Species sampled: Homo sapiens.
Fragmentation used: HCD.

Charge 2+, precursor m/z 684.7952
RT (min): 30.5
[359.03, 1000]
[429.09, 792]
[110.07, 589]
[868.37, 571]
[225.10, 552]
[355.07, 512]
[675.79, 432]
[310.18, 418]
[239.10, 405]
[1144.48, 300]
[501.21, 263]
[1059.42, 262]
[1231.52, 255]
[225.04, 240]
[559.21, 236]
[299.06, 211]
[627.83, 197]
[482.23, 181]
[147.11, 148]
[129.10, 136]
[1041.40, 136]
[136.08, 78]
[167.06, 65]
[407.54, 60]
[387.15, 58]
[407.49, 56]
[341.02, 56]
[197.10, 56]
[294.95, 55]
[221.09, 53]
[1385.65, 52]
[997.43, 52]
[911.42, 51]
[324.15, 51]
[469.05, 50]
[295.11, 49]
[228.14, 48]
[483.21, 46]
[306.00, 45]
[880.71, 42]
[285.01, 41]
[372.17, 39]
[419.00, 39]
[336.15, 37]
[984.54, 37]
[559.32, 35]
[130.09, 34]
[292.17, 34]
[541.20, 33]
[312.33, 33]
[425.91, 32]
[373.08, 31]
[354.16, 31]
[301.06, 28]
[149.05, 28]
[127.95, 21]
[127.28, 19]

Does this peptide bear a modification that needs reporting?
No, nothing to report.

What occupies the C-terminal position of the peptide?
Lysine, symbol K.

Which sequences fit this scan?
HSFEPSSDGDYK
Conf.: 99%
Lower-ranked matches: nothing close

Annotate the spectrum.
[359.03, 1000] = ?
[429.09, 792] = ?
[110.07, 589] = imm. H
[868.37, 571] = y8
[225.10, 552] = b2
[355.07, 512] = ?
[675.79, 432] = parent-H2O^2+
[310.18, 418] = y2
[239.10, 405] = ?
[1144.48, 300] = y10
[501.21, 263] = b4
[1059.42, 262] = b10
[1231.52, 255] = y11
[225.04, 240] = ?
[559.21, 236] = internal PSSDGD
[299.06, 211] = ?
[627.83, 197] = ?
[482.23, 181] = y4
[147.11, 148] = y1
[129.10, 136] = y1-H2O
[1041.40, 136] = b10-H2O
[136.08, 78] = imm. Y
[167.06, 65] = ?
[407.54, 60] = ?
[387.15, 58] = internal PSSD
[407.49, 56] = ?
[341.02, 56] = ?
[197.10, 56] = a2
[294.95, 55] = ?
[221.09, 53] = ?
[1385.65, 52] = ?
[997.43, 52] = y9
[911.42, 51] = ?
[324.15, 51] = ?
[469.05, 50] = ?
[295.11, 49] = ?
[228.14, 48] = ?
[483.21, 46] = b4-H2O
[306.00, 45] = ?
[880.71, 42] = ?
[285.01, 41] = ?
[372.17, 39] = b3
[419.00, 39] = ?
[336.15, 37] = ?
[984.54, 37] = ?
[559.32, 35] = ?
[130.09, 34] = y1-NH3
[292.17, 34] = y2-H2O
[541.20, 33] = ?
[312.33, 33] = ?
[425.91, 32] = ?
[373.08, 31] = ?
[354.16, 31] = b3-H2O
[301.06, 28] = ?
[149.05, 28] = ?
[127.95, 21] = ?
[127.28, 19] = ?

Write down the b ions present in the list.
b2, b3, b4 and b10.

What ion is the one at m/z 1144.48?
Peak at m/z 1144.48, assigned y10: the last 10 residues (FEPSSDGDYK), charge 1+.